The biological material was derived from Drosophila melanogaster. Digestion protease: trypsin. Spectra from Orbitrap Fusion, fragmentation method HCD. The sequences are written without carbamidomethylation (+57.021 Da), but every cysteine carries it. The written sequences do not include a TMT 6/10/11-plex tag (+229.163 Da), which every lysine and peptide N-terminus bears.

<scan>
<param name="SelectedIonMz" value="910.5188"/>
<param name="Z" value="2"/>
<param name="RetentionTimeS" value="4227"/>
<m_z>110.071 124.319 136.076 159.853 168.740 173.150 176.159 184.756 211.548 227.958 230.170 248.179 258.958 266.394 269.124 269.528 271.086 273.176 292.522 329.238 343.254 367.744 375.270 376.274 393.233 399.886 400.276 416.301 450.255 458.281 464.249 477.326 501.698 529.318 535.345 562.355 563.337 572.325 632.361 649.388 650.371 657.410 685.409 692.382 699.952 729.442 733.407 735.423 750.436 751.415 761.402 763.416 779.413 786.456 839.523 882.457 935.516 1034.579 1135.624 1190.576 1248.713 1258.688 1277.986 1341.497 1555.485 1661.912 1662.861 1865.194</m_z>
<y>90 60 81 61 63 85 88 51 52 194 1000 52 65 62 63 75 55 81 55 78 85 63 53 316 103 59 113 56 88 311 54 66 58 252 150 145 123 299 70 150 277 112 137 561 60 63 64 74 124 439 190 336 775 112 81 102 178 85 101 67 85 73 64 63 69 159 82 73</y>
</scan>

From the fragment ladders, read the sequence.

The precursor ion at m/z 910.5188 carries charge 2+, so its neutral mass is 1819.023 Da.

y ladder from the C-terminus, baseline water + proton = 19.018:
y1 376.274: +357.256 = K(+229.16)
y2 562.355: +186.081 = W
y3 649.388: +87.033 = S
y4 750.436: +101.048 = T
y6 935.516: +185.080 = a gap that may be A + N, or G + Q (this step gives no order)
y7 1034.579: +99.063 = V
y8 1135.624: +101.045 = T
y9 1248.713: +113.089 = L/I
From: last y ion; to: whole peptide (MH+); difference: 571.32 = a gap, not read here

b series from the N-terminal end, starting value H+ (1.007):
b1 343.254: +342.247 = L/I with the terminal +229.16
b2 458.281: +115.027 = D
b3 572.325: +114.044 = N
b4 685.409: +113.084 = L/I
b5 786.456: +101.047 = T
b ion 1258.688: +472.232 = a gap, not read here
Subtract the last b ion from the whole peptide (MH+, less water): 543.33 = a gap that may be K(+229.16) + W (this step gives no order)

These steps get as far as LDNLTV<gap 185.080>TSWK, leaving the gaps open. Mass does not tell L from I, so L stands for either.

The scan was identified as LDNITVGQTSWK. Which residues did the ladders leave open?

GQ accounts for the 185.080 gap (calc. 185.080).
The peptide's calculated mass is 1819.025 Da.

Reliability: 99%
Fragment matches: cleaved tag (230.170), y1 (376.274), b2 (458.281), b3 (572.325), y6 (935.516), y3 (649.388), y2 (562.355), b4 (685.409), y4 (750.436), a4 (657.410), b5 (786.456), y8 (1135.624), y7 (1034.579), b1 (343.254), y9 (1248.713), b10 (1258.688), y3-NH3 (632.361), y4-NH3 (733.407)